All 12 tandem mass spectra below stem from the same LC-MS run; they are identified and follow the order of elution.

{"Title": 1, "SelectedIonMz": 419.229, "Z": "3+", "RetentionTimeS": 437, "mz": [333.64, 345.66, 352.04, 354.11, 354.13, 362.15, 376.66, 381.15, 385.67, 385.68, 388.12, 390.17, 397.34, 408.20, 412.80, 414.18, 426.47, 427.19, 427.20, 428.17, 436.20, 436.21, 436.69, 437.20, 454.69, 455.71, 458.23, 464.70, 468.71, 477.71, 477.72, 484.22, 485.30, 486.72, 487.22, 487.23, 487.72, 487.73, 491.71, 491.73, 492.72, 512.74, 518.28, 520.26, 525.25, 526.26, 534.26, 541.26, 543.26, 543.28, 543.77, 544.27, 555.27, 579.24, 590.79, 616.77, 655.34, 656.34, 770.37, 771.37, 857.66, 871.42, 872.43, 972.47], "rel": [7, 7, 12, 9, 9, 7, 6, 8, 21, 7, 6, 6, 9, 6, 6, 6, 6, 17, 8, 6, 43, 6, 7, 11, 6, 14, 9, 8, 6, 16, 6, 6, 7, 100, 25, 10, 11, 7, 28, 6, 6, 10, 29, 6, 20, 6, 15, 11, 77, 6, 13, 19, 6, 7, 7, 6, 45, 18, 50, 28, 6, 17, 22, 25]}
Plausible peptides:
1) GLLTTDHTK(+114.04)R, almost certain, 99%
Intensity explained: 54%
Backbone bonds with an ion: 7 of 9
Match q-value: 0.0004
Neutral mass: 1254.665 Da
Assignments:
- 486.72: y_7++
- 543.26: y_8++
- 770.37: y_5
- 655.34: y_4
- 436.20: y_6++
- 518.28: y_3
- 771.37: y_5 isotope
- 972.47: y_7
- 385.67: y_5++
- 656.34: y_4 isotope
- 871.42: y_6
- 427.19: y_6-H2O++
- 477.71: y_7-H2O++
- 534.26: y_8-H2O++
- 541.26: b_9++

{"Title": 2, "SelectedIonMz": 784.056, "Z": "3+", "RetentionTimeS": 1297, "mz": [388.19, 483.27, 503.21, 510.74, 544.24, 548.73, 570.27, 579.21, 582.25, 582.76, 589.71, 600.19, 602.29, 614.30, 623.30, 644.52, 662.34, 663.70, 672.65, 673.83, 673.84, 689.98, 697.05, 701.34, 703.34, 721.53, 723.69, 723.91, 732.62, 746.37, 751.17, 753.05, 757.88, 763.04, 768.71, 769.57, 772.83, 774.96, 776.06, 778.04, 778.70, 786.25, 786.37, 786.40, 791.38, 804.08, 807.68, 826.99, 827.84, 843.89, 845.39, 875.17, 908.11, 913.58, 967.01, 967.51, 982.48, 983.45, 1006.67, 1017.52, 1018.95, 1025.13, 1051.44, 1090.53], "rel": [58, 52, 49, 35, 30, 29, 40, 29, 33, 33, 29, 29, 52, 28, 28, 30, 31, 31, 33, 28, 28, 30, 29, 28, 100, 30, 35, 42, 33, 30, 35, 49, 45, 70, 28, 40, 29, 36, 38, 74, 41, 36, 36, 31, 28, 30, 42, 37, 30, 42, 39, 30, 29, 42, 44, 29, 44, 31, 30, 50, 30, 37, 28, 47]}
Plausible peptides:
1) GLM(+15.99)TTIHAYTATQK(+114.04)TVDGPSK, highly likely, 90%
Intensity explained: 21%
Backbone bonds with an ion: 8 of 20
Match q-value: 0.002
Neutral mass: 2349.146 Da
Assignments:
- 703.34: y_7
- 388.19: y_4
- 602.29: y_6
- 1017.52: y_18++
- 503.21: y_5
- 1090.53: y_19++
- 875.17: b_15++
- 544.24: b_10-H2O++ or b_14-H2O+++
- 623.30: y_11++
- 791.38: y_14++
- 614.30: y_11-H2O++

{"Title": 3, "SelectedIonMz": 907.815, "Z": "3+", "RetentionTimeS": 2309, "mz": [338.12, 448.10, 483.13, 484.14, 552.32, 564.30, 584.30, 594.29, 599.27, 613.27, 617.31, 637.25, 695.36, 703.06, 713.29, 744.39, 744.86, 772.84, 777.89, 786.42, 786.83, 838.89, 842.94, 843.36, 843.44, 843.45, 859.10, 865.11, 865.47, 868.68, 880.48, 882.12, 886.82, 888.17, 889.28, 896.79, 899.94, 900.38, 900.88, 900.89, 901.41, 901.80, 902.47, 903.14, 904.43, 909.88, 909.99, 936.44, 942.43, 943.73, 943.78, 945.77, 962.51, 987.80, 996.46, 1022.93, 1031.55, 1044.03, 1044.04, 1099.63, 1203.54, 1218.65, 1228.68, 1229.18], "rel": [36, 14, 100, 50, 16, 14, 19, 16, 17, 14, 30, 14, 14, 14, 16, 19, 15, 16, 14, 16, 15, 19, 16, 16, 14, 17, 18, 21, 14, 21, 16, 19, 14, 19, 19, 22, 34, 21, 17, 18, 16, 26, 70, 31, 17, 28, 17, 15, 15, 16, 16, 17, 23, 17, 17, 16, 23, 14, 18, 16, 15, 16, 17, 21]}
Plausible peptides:
1) EHALLAYTLGVKQM(+15.99)IVATNKFDDK, highly likely, 90%
Intensity explained: 16%
Backbone bonds with an ion: 7 of 23
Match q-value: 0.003
Neutral mass: 2720.423 Da
Assignments:
- 338.12: b_3
- 903.14: y_16-H2O++
- 617.31: b_6-H2O
- 962.51: y_17++
- 1044.04: y_18++
- 713.29: y_12++ or b_13++
- 786.42: b_14++
- 1099.63: b_20++
- 842.94: b_15++
- 564.30: b_5

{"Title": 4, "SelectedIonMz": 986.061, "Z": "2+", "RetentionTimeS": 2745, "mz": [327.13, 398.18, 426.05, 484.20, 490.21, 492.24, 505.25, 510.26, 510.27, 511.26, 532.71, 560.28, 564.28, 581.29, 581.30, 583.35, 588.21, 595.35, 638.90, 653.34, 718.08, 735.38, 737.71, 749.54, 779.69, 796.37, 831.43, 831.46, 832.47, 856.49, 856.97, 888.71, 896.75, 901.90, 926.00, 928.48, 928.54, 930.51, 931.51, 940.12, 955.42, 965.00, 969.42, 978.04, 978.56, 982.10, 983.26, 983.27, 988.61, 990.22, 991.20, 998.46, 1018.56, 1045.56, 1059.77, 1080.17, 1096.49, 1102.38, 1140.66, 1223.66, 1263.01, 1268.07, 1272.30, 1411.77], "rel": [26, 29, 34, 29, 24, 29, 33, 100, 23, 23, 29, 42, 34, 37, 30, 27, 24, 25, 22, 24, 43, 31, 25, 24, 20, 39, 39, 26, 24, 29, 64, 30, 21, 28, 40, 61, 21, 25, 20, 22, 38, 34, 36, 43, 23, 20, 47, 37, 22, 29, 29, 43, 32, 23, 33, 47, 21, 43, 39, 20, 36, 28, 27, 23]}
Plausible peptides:
1) MKHIAAYLLVALSGATPSK, highly likely, 90%
Intensity explained: 26%
Backbone bonds with an ion: 7 of 18
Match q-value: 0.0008
Neutral mass: 1970.107 Da
Assignments:
- 510.26: b_4
- 856.97: y_17++
- 928.48: b_8
- 978.04: p-NH3++
- 560.28: y_6
- 1140.66: b_10
- 831.43: y_9
- 581.29: b_5
- 564.28: b_5-NH3
- 492.24: b_4-H2O
- 930.51: y_10
- 1411.77: b_13

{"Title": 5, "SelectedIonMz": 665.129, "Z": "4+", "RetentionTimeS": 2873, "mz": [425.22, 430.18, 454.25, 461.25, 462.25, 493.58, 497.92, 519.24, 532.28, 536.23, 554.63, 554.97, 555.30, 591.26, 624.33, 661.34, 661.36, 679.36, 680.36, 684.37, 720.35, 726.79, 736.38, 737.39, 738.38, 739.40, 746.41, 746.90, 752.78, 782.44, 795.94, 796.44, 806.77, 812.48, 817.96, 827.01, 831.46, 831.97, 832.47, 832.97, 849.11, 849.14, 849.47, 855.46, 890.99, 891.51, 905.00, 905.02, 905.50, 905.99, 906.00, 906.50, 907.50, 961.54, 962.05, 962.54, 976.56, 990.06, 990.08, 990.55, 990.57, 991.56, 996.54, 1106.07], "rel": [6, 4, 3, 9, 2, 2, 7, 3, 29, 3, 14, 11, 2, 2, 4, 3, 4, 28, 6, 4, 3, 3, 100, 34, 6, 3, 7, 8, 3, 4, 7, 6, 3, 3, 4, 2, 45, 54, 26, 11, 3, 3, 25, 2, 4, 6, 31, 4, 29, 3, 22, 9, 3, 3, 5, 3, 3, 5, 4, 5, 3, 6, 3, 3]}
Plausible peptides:
1) LKEAEIKHARLAMVAFLGFATAAAK, almost certain, 99%
Intensity explained: 55%
Backbone bonds with an ion: 10 of 24
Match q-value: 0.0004
Neutral mass: 2656.487 Da
Assignments:
- 736.38: y_8
- 831.97: b_15++
- 737.39: y_8 isotope
- 905.00: b_16++
- 532.28: y_6
- 679.36: y_7
- 849.47: y_9
- 554.63: b_15+++
- 461.25: y_5
- 746.90: b_13++
- 795.94: b_14++
- 680.36: y_7 isotope
- 990.06: b_18++
- 684.37: b_6
- 661.36: y_7-H2O
- 961.54: b_17++
- 996.54: y_10
- 812.48: b_7
- 462.25: y_5 isotope

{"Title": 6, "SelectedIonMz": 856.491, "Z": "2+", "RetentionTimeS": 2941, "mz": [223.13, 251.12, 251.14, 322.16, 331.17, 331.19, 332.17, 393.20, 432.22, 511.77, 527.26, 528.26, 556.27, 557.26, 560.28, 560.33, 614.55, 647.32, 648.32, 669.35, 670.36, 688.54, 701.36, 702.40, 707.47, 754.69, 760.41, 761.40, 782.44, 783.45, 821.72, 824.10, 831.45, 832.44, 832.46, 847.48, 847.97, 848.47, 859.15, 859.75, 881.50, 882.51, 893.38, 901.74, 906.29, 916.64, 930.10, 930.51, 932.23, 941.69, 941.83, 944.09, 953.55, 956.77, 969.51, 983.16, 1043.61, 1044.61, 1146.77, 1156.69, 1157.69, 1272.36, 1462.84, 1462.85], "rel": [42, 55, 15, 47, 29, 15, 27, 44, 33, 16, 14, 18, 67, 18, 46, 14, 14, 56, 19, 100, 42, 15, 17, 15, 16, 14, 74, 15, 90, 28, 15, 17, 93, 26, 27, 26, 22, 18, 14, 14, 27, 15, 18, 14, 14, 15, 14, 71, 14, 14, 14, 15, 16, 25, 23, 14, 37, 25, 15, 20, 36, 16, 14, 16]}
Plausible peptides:
1) HIAAYLLVALSGATPSK, almost certain, 99%
Intensity explained: 65%
Backbone bonds with an ion: 12 of 16
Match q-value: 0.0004
Neutral mass: 1710.967 Da
Assignments:
- 669.35: b_6
- 831.45: y_9
- 782.44: b_7
- 760.41: y_8
- 930.51: y_10
- 556.27: b_5
- 647.32: y_7
- 251.12: b_2
- 322.16: b_3
- 560.28: y_6
- 393.20: b_4
- 223.13: a_2
- 670.36: b_6 isotope
- 1043.61: y_11
- 432.22: y_4
- 331.17: y_3
- 783.45: b_7 isotope
- 881.50: b_8
- 832.44: y_9 isotope
- 847.48: p-H2O++
- 1044.61: y_11 isotope
- 1156.69: y_12
- 648.32: y_7 isotope
- 528.26: a_5
- 557.26: b_5 isotope
- 761.40: y_8 isotope
- 882.51: b_8 isotope

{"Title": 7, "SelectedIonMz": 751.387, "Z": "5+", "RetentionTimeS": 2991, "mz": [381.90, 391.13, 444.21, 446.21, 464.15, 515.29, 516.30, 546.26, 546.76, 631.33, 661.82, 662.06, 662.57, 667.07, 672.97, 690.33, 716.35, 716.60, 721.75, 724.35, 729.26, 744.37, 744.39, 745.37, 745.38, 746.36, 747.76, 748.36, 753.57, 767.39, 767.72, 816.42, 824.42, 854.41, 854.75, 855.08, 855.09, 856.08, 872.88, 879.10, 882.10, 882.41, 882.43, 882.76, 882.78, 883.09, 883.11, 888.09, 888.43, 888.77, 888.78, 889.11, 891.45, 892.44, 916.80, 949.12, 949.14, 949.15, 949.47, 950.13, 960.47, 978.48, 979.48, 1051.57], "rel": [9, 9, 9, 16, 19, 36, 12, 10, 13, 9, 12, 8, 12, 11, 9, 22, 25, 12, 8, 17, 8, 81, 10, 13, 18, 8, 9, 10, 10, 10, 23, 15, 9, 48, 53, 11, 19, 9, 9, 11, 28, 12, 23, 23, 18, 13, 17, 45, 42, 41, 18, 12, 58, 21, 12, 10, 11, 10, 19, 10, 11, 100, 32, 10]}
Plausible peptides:
1) RAESKYSIEQVGVTVRFFGGSFDTLSFNDPATVK, highly likely, 90%
Intensity explained: 38%
Backbone bonds with an ion: 8 of 33
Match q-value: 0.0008
Neutral mass: 3751.899 Da
Assignments:
- 978.48: y_9
- 744.37: y_7
- 891.45: y_8
- 854.41: y_24+++ or b_23+++
- 888.09: b_24+++
- 515.29: y_5
- 979.48: y_9 isotope
- 892.44: y_8 isotope
- 724.35: b_13++
- 516.30: y_5 isotope
- 960.47: y_9-H2O
- 824.42: b_15++
- 444.21: b_4

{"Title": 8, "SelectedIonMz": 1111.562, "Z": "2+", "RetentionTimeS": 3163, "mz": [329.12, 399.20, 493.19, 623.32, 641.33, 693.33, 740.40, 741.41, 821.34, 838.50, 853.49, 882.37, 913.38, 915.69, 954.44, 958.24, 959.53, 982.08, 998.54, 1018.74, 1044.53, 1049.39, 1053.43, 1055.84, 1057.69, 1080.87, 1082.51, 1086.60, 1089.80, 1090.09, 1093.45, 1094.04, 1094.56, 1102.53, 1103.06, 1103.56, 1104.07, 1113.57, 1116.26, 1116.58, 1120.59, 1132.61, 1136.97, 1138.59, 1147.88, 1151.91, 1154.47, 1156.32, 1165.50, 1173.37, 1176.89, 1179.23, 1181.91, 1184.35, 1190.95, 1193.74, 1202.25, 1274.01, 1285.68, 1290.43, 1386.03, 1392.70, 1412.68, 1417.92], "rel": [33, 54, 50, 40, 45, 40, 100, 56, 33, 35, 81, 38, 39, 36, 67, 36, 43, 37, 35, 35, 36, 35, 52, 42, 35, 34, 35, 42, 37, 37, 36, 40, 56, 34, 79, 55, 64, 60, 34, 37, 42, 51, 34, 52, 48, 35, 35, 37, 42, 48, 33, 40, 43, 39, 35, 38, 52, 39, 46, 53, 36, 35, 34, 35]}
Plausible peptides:
1) ELGVEIVIEGTGAFNSLDGSSK, highly likely, 90%
Intensity explained: 22%
Backbone bonds with an ion: 8 of 21
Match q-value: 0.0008
Neutral mass: 2221.109 Da
Assignments:
- 740.40: b_7
- 853.49: b_8
- 954.44: y_9
- 741.41: b_7 isotope
- 399.20: b_4
- 493.19: y_5
- 641.33: b_6
- 623.32: b_6-H2O
- 693.33: y_7
- 1082.51: y_11
- 1102.53: p-H2O++

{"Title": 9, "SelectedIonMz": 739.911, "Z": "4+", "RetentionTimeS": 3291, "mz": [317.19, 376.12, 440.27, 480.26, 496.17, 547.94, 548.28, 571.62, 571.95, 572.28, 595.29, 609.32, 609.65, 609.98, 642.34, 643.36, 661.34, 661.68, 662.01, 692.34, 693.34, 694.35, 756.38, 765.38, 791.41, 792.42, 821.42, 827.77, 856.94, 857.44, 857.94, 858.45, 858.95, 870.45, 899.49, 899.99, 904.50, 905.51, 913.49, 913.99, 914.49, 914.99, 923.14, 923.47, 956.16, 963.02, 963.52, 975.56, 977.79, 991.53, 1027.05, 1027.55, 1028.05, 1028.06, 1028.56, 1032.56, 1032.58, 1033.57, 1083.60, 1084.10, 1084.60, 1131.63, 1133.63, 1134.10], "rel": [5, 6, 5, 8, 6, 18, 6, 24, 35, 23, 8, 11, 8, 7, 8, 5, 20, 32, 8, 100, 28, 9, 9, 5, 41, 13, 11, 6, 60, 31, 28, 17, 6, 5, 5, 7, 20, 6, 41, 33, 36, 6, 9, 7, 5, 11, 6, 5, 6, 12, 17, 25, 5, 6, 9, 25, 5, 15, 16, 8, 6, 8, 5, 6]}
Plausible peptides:
1) MRIAEVYHGRLAMLAIVGALVPDYLGK, highly likely, 90%
Intensity explained: 53%
Backbone bonds with an ion: 11 of 26
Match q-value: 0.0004
Neutral mass: 2955.615 Da
Assignments:
- 692.34: y_6
- 856.94: b_15++
- 791.41: y_7
- 913.49: b_16++
- 571.95: b_15+++
- 661.68: b_18+++
- 693.34: y_6 isotope
- 1027.55: b_19++
- 1032.56: y_10
- 904.50: y_8
- 1083.60: b_20++
- 792.42: y_7 isotope
- 991.53: b_18++
- 821.42: b_14++
- 963.02: b_17++
- 1131.63: y_11
- 595.29: y_5
- 480.26: y_4
- 609.65: b_16+++
- 905.51: y_8 isotope
- 975.56: y_9
- 317.19: y_3

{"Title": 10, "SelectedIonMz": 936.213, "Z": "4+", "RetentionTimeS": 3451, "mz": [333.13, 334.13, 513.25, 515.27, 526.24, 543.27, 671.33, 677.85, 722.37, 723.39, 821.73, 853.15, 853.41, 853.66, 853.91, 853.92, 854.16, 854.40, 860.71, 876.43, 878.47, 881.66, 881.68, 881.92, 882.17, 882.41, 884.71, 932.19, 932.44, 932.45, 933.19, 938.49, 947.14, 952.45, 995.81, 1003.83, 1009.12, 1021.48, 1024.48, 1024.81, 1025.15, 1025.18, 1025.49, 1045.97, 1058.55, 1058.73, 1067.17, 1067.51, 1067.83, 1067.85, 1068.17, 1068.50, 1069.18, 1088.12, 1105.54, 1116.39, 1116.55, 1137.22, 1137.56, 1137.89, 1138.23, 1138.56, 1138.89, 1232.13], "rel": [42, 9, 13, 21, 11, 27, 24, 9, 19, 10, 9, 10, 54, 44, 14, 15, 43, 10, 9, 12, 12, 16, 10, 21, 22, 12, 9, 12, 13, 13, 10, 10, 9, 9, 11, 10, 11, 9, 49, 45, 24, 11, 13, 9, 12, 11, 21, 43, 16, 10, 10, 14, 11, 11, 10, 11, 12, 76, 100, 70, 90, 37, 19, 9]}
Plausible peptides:
1) AFNPLQSEETYSM(+15.99)VTANRFWSQIFGVAFSNKR, highly likely, 90%
Intensity explained: 28%
Backbone bonds with an ion: 6 of 31
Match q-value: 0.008
Neutral mass: 3740.823 Da
Assignments:
- 1137.56: y_29+++
- 1024.48: y_26+++
- 1067.51: y_27+++
- 333.13: b_3
- 543.27: b_5
- 671.33: b_6
- 515.27: a_5
- 722.37: y_6
- 1025.49: y_9
- 513.25: y_9++
- 878.47: y_8
- 526.24: b_5-NH3
- 723.39: y_6 isotope

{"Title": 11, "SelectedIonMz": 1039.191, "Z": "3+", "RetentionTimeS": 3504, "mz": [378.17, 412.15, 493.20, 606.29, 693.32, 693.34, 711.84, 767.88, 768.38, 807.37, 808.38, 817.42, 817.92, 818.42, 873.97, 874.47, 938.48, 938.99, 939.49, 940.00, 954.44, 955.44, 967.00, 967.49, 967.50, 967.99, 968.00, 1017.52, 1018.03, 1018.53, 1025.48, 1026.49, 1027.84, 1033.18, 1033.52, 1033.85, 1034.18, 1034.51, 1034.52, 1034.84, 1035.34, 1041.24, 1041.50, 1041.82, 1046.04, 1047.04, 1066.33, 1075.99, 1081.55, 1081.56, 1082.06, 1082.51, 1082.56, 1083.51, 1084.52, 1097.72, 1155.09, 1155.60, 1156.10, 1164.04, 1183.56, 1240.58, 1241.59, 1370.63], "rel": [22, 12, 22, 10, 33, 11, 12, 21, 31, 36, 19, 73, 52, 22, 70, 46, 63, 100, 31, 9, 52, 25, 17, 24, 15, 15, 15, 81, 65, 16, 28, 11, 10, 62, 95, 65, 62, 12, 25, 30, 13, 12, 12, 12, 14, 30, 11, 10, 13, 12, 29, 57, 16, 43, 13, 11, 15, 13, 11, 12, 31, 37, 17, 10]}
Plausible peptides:
1) DPAQAPWKELGVEIVIEGTGAFNSLDGSSK, almost certain, 99%
Intensity explained: 52%
Backbone bonds with an ion: 16 of 29
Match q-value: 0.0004
Neutral mass: 3114.551 Da
Assignments:
- 938.99: b_17++
- 1033.52: p-H2O+++
- 1017.52: b_19++
- 817.42: b_15++
- 873.97: b_16++
- 1082.51: y_11
- 954.44: y_9
- 1240.58: y_13
- 807.37: y_8
- 693.32: y_7
- 768.38: b_14++
- 1183.56: y_12
- 1047.04: y_21++
- 1025.48: y_10
- 955.44: y_9 isotope
- 967.49: b_18++
- 493.20: y_5
- 378.17: y_4
- 808.38: y_8 isotope
- 1241.59: y_13 isotope
- 1155.09: b_22++
- 1046.04: b_20++
- 1081.55: b_21++
- 412.15: b_4
- 711.84: b_13++
- 1026.49: y_10 isotope
- 606.29: y_6

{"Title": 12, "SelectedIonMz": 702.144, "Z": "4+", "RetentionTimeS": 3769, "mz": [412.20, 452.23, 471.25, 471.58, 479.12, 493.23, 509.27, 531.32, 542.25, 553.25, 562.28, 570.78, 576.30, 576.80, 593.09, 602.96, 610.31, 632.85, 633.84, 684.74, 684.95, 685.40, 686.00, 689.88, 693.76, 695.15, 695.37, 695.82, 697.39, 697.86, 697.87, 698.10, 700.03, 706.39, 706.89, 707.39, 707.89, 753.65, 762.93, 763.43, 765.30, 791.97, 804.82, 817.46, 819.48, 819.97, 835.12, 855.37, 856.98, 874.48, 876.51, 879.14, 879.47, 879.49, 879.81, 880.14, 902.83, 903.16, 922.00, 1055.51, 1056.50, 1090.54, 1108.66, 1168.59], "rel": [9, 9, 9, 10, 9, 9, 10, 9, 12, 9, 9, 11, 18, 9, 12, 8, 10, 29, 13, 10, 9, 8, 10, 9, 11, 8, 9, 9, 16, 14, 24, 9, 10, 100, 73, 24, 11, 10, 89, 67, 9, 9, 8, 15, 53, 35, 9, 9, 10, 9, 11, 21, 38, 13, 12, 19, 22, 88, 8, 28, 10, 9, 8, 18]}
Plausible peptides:
1) VADAVHFLDSLLLFIDYSIRKNKK, almost certain, 99%
Intensity explained: 36%
Backbone bonds with an ion: 6 of 23
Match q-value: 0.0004
Neutral mass: 2804.547 Da
Assignments:
- 706.39: y_11++
- 762.93: y_12++
- 903.16: y_23+++
- 819.48: y_13++
- 879.47: y_22+++
- 1055.51: b_10
- 1168.59: b_11
- 876.51: y_14++ or b_16-H2O++
- 1056.50: b_10 isotope

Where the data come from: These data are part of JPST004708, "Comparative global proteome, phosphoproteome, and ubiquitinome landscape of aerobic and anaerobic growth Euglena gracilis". Organism(s): Euglena gracilis. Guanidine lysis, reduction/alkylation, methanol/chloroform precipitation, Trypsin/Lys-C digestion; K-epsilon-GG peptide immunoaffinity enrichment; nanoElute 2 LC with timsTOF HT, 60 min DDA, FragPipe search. The sample: strain: NIES-48; material: cells; treatment: aerobic; medium: nitrogen-free modified Cramer-Myers medium pH 3.5; extract: K-epsilon-GG ubiquitin remnant peptide enrichment; method: timsTOF HT, 60 min gradient, DDA. Digestion was done with trypsin. Expect fragment mass errors of up to 0.5 m/z.